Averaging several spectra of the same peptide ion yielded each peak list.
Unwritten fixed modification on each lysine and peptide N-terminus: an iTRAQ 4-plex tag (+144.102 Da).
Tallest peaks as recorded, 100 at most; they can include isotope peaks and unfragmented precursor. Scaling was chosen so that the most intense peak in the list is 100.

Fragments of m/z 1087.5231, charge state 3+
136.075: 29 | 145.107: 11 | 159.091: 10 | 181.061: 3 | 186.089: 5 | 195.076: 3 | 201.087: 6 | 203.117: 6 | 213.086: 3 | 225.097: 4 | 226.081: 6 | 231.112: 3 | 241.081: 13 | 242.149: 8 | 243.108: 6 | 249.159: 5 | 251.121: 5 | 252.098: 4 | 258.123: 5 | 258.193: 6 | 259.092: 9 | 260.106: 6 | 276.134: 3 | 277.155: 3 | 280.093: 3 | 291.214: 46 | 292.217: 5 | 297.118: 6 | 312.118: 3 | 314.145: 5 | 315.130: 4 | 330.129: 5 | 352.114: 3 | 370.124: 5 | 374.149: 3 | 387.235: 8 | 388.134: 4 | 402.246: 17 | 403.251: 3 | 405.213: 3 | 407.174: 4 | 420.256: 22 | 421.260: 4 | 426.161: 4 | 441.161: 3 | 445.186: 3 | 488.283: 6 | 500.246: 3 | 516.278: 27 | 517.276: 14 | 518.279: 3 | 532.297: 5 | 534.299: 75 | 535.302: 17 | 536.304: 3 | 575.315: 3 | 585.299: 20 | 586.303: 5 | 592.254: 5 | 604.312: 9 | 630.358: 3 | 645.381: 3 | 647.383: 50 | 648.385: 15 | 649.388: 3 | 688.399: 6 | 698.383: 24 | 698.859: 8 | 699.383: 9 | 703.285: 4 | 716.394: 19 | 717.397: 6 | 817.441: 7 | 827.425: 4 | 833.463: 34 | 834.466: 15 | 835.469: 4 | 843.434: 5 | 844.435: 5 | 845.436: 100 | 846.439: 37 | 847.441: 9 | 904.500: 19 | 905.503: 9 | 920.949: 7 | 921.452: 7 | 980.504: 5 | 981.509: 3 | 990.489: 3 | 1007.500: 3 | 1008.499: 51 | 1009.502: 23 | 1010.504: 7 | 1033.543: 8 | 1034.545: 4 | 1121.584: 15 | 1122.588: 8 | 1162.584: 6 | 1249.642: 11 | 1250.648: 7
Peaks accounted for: 291.214: y1 | 420.256: y2 | 534.299: y3 | 647.383: y4 | 833.463: y5 | 904.500: y6 | 1033.543: y7 | 1162.584: y8 | 258.193: b1 | 387.235: b2 | 516.278: b3 | 716.394: b5 | 845.436: b6 | 1008.499: b7 | 1121.584: b8 | 1249.642: b9 | 402.246: y2-18 | 630.358: y4-17 | 585.299: b4-18 | 698.383: b5-18 | 827.425: b6-18 | 990.489: b7-18 | 488.283: a3 | 688.399: a5 | 817.441: a6 | 980.504: a7 | 186.089: int. NA | 201.087: int. AE | 241.081: int. EE-18 | 242.149: int. LQ | 243.108: int. QN | 249.159: int. YL-28 | 258.123: int. AW | 259.092: int. EE | 260.106: int. MQ | 276.134: int. QF | 277.155: int. YL | 297.118: int. NAE-18 | 312.118: int. AEE-18 | 314.145: int. QNA | 315.130: int. NAE | 330.129: int. AEE | 370.124: int. EEE-18 | 374.149: int. MQN | 388.134: int. EEE | 405.213: int. YLQ | 407.174: int. QFM | 445.186: int. MQNA | 500.246: int. EAWI | 136.075: Y immonium | 159.091: W immonium | 145.107: cleaved tag | 292.217: y1 M+1 | 403.251: y2-18 M+1 | 421.260: y2 M+1 | 517.276: b3 M+1 | 518.279: b3 M+2 | 535.302: y3 M+1 | 536.304: y3 M+2 | 586.303: b4-18 M+1 | 648.385: y4 M+1 | 649.388: y4 M+2 | 699.383: b5-18 M+1 | 717.397: b5 M+1 | 834.466: y5 M+1 | 835.469: y5 M+2 | 846.439: b6 M+1 | 847.441: b6 M+2 | 905.503: y6 M+1 | 981.509: a7 M+1 | 1009.502: b7 M+1 | 1010.504: b7 M+2 | 1034.545: y7 M+1 | 1122.588: b8 M+1 | 1250.648: b9 M+1
Candidate sequences:
  LEESLEYLQFMQNAEEEEAWINEK (99%)
Modifications: only the fixed ones | Share of listed intensity explained: 89% | Bond coverage: 16 of 23 | Order not shown by the fragments: S4-L5, F10-E16

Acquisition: Material from Plasmodium falciparum was analysed. Fragmentation = HCD.